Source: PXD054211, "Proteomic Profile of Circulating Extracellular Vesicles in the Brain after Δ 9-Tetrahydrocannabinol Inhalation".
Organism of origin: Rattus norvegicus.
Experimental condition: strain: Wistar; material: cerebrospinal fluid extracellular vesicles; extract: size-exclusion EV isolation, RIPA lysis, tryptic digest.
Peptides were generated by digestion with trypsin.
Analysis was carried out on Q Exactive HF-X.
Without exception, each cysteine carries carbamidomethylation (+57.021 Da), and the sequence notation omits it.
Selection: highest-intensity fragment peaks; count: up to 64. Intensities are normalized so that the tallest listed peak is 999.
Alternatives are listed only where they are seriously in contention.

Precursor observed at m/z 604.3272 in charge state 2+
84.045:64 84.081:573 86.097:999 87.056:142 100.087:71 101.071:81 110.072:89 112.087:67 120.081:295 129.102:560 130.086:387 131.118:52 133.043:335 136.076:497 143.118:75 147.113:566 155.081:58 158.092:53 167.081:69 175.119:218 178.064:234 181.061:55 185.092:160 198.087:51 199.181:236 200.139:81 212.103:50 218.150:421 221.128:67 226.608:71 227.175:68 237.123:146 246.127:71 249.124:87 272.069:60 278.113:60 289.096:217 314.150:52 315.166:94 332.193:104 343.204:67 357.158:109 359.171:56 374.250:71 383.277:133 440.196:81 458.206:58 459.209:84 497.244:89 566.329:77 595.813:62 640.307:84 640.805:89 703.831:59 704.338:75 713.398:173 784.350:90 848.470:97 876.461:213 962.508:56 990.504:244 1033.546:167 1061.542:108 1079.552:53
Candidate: GLKKM(+31.99)QASNAK
Match confidence: 0.30
Ion assignments:
y1	147.11
y2	218.15
y3	332.19
b8	876.46
b9	990.50
b10	1061.54
y1-18	129.10
y1-17	130.09
y2-18	200.14
y3-17	315.17
y5-17^2	237.12
a2	143.12
a8	848.47
a9	962.51
a10	1033.55
precursor-17^2	595.81
immonium Q-17	84.05
immonium K-17	84.08
immonium L/I	86.10
immonium N	87.06
immonium Q	101.07